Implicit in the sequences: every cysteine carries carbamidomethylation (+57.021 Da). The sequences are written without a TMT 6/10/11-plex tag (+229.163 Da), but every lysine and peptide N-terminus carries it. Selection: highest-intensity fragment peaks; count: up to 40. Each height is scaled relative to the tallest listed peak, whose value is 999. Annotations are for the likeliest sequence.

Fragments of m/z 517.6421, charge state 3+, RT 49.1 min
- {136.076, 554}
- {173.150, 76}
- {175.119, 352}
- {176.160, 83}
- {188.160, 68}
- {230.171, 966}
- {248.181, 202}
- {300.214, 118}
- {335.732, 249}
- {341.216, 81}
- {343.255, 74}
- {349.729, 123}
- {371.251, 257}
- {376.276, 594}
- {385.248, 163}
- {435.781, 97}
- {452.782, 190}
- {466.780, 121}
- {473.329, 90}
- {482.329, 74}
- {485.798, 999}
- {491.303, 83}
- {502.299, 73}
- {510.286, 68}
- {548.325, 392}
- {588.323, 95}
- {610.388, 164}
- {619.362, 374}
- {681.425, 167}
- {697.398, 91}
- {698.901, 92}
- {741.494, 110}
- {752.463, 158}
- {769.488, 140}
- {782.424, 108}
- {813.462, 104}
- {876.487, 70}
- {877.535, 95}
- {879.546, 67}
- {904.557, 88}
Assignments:
y1 376.276
y2 491.303
y3 548.325
y4 619.362
y5 782.424
b4 2+ 349.729
b5 769.488
b5 2+ 385.248
b6 2+ 466.780
b7 2+ 502.299
b9 2+ 588.323
b2-NH3 482.329
b3-NH3 610.388
b4-NH3 681.425
b4-NH3 2+ 341.216
b5-NH3 752.463
a5 741.494
imm Y 136.076
cleaved tag 230.171
Call: RLQAAYAGDK
Confidence in the match: 99%
Mods: only the fixed ones; Molecular formula: C63[13C]8H117N17[15N]2O19; Theoretical neutral mass: 1549.8982 Da; Intensity explained: 56%; Backbone bonds with an ion: 6 of 9; Protein match: Spectrin beta chain, non-erythrocytic 1 (Sptbn1, Q62261); Protein positions: 1869-1878; Protein's organism: Mus musculus; Neutral mass: 1549.904 Da; Stretches of unproven order: R1-A4

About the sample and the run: Source species: Mus musculus. The protease here was trypsin. Acquired on Orbitrap Fusion Lumos.